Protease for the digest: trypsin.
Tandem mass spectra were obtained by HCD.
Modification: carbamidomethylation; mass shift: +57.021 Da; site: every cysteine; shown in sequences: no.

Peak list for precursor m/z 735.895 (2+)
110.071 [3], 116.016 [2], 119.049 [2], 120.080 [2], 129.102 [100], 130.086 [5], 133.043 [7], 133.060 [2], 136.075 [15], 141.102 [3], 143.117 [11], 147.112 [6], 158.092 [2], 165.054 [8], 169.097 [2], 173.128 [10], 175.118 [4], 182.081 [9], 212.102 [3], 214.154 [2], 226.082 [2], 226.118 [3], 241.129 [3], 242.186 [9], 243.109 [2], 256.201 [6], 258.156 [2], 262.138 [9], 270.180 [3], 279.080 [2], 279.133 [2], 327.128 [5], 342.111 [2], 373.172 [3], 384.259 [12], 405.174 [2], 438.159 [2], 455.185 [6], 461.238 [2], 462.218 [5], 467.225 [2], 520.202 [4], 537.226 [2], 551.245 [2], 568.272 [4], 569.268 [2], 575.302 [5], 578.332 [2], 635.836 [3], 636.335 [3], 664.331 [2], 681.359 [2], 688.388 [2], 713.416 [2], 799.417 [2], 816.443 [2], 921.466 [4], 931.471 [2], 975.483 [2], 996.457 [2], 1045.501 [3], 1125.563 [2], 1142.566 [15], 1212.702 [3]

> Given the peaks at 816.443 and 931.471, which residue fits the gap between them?
Observed difference: 115.028. Matching residue: aspartate (D). Residue mass: 115.027.

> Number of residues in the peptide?
13 residues.

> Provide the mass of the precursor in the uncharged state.
The expression (m/z − 1.00728) × 2 evaluates to 1469.775 Da.

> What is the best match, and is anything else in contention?
1. SLKPNDQILAEDK 99%

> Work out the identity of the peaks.
y_1-H2O (129.102) | y_1-NH3 (130.086) | y_1 (147.112) | a_2 (173.128) | y_2 (262.138) | internal PND (327.128) | y_3-H2O (373.172) | internal PNDQ (455.185) | y_4 (462.218) | internal PNDQI (568.272) | y_5 (575.302) | y_11²⁺ (635.836) | y_11²⁺+i (636.335) | internal PNDQIL (681.359) | y_6 (688.388) | y_7-NH3 (799.417) | y_7 (816.443) | y_8 (931.471) | y_10 (1142.566)

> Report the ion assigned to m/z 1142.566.
mz=1142.566; ion=y_10; description=the last 10 residues (PNDQILAEDK), charge 1+

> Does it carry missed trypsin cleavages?
None present.

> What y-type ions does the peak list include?
y1, y2, y4, y5, y6, y7, y8, y10 and y11.